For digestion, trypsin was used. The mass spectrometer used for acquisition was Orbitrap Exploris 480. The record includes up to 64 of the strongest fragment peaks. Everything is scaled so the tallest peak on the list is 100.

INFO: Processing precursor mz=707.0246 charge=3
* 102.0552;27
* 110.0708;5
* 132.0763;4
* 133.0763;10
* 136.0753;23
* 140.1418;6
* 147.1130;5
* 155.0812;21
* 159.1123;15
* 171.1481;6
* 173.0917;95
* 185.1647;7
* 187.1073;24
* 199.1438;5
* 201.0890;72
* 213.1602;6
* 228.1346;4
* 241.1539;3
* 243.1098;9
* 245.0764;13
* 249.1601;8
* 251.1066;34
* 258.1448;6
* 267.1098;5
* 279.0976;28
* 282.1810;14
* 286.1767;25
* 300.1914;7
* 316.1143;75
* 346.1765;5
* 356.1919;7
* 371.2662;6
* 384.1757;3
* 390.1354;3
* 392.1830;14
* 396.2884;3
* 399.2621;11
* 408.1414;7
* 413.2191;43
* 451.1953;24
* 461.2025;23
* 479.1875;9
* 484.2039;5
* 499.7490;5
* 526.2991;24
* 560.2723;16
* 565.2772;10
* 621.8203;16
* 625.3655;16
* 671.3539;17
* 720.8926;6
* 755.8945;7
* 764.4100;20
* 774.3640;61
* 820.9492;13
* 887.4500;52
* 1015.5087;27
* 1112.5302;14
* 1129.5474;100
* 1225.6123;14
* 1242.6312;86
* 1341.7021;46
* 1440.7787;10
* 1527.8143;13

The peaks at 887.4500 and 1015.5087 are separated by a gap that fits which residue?
The step is 128.0587; glutamine (Q) has residue mass 128.0586 and matches it.

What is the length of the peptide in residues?
18 residues in total.

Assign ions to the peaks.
{"102.0552": "imm E", "110.0708": "imm H", "136.0753": "imm Y", "147.1130": "y1", "159.1123": "SV-CO internal", "171.1481": "VV-CO internal", "173.0917": "a2", "185.1647": "VL-CO internal", "187.1073": "SV internal", "199.1438": "VV internal", "201.0890": "b2", "213.1602": "VL internal", "228.1346": "LN internal", "243.1098": "NQ internal", "245.0764": "ED internal", "258.1448": "y2-H2O", "267.1098": "HE internal", "279.0976": "DY internal", "282.1810": "LSV-H2O internal", "286.1767": "SVV internal", "300.1914": "LSV internal", "316.1143": "b3", "356.1919": "LNQ internal", "392.1830": "DYL internal", "399.2621": "LSVV internal", "408.1414": "EDY internal", "413.2191": "y3", "499.7490": "y8-NH3^2+", "526.2991": "y4", "565.2772": "y9^2+", "621.8203": "y10^2+", "625.3655": "y5", "671.3539": "y11^2+", "720.8926": "y12^2+", "755.8945": "y13-NH3^2+", "764.4100": "y13^2+", "774.3640": "y6", "820.9492": "y14^2+", "887.4500": "y7", "1015.5087": "y8", "1112.5302": "y9-NH3", "1129.5474": "y9", "1225.6123": "y10-NH3", "1242.6312": "y10", "1341.7021": "y11", "1440.7787": "y12", "1527.8143": "y13"}

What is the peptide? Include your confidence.
1) AEDYLSVVLNQLC(+45.99)VLHEK, 0.99

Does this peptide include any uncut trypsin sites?
Missed cleavages: none.

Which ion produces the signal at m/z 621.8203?
The peak at m/z 621.8203 belongs to y10^2+, i.e. the last 10 residues (LNQLCVLHEK), charge 2+.

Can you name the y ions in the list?
y1, y3, y4, y5, y6, y7, y8, y9, y10, y11, y12, y13 and y14.